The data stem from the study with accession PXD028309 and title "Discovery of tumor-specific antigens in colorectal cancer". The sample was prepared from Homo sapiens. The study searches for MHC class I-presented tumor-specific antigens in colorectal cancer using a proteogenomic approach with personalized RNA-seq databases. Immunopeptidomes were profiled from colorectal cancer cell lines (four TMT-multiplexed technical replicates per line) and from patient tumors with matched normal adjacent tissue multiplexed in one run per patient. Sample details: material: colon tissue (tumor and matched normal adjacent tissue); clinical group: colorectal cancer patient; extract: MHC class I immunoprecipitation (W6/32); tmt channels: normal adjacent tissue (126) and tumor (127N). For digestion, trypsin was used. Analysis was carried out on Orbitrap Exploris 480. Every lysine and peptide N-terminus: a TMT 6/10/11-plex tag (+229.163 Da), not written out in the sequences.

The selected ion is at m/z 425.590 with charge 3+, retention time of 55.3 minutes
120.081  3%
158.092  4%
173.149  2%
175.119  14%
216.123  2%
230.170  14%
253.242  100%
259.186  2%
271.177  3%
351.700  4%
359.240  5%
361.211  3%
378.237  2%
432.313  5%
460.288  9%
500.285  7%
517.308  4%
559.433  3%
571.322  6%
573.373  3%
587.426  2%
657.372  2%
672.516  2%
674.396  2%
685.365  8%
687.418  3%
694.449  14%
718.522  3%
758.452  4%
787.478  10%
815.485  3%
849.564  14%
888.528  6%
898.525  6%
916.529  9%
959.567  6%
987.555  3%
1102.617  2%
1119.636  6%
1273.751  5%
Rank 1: MRANITAIR
Certainty: confident
Explained intensity: 38% | From protein: T-complex protein 1 subunit gamma (CCT3, P49368) | Position in protein: 305-313 | Protein's organism: Homo sapiens | Measured neutral mass: 1273.748 Da
Matched peaks: {"158.092": "y1-NH3", "175.119": "y1", "230.170": "intact tag", "271.177": "y2-NH3", "351.700": "b4^2", "359.240": "y3", "361.211": "b1", "460.288": "y4", "500.285": "b2-NH3", "517.308": "b2", "571.322": "b3-NH3", "573.373": "y5", "685.365": "b4-NH3", "687.418": "y6", "758.452": "y7", "888.528": "a6", "916.529": "b6", "959.567": "a7", "987.555": "b7"}